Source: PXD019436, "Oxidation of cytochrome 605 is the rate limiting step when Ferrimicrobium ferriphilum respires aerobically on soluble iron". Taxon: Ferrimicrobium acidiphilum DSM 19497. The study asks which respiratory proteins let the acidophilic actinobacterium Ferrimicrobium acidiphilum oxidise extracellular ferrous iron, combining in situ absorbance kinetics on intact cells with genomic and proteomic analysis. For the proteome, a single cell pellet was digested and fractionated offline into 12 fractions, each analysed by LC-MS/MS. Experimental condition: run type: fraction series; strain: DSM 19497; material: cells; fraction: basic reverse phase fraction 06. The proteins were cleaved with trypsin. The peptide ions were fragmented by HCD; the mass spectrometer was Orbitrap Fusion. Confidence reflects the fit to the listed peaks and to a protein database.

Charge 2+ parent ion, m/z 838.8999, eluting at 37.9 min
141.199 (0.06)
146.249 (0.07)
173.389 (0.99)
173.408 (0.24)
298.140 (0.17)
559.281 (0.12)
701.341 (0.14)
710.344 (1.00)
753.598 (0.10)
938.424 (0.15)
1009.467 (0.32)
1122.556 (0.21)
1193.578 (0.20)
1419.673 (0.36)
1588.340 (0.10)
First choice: AWPEALAEEEFQTR
Est. probability: 0.90
Chemical formula: C75H109N19O25; Calculated mass: 1675.7842 Da; Bond coverage: 5 of 13; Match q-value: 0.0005; Protein: 6-aminohexanoate-cyclic-dimer hydrolase (nylA1, A0A0D8FVF4); Residues: 296-309; Protein's organism: Ferrimicrobium acidiphilum; Termini: one end was not made by the enzyme; Residues whose order the peaks leave open: A1-W2, P3-E4, E8-R14
Fragment matches:
141.199 (0.06) [?]
146.249 (0.07) [?]
173.389 (0.99) [?]
173.408 (0.24) [?]
298.140 (0.17) [internal PEA]
559.281 (0.12) [?]
701.341 (0.14) [y12-H2O++]
710.344 (1.00) [y12++]
753.598 (0.10) [?]
938.424 (0.15) [y7]
1009.467 (0.32) [y8]
1122.556 (0.21) [y9]
1193.578 (0.20) [y10]
1419.673 (0.36) [y12]
1588.340 (0.10) [?]